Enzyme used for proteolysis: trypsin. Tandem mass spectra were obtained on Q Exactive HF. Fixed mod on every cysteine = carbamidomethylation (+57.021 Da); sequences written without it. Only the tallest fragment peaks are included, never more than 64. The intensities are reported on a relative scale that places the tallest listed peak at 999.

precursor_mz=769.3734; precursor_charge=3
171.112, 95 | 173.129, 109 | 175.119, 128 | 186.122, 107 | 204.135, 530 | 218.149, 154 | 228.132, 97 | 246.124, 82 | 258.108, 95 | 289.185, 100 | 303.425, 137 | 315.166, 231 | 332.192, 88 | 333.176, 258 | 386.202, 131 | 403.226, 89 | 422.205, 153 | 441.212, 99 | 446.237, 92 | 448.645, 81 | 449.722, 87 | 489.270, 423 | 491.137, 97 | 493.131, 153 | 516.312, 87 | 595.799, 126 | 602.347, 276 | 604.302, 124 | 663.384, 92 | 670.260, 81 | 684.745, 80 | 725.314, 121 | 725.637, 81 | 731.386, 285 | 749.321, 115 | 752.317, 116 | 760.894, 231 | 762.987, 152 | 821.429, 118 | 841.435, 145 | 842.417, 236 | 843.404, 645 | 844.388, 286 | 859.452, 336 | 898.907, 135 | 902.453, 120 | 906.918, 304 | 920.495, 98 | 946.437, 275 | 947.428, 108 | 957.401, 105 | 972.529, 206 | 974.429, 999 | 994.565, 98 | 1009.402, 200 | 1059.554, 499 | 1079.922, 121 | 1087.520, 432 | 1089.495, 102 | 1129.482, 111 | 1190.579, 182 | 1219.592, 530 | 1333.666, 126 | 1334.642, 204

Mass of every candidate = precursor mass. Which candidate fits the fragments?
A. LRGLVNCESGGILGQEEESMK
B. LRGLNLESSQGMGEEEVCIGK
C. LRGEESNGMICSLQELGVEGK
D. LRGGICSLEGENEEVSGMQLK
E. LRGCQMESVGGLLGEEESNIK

Option C.

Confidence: confident, 99%
Peak assignments:
| m/z | ion |
|---|---|
| 204.135 | y2 |
| 333.176 | y3 |
| 489.270 | y5 |
| 602.347 | y6 |
| 731.386 | y7 |
| 859.452 | y8 |
| 972.529 | y9 |
| 1059.554 | y10 |
| 1219.592 | y11 |
| 843.404 | b8 |
| 422.205 | b8++ |
| 974.429 | b9 |
| 1087.520 | b10 |
| 186.122 | y2-H2O |
| 315.166 | y3-H2O |
| 841.435 | y8-H2O |
| 842.417 | y8-NH3 |
| 957.401 | b9-NH3 |
| 844.388 | b15-NH3++ |
| 946.437 | a9 |
| 171.112 | int(LG) |
| 258.108 | int(QE) |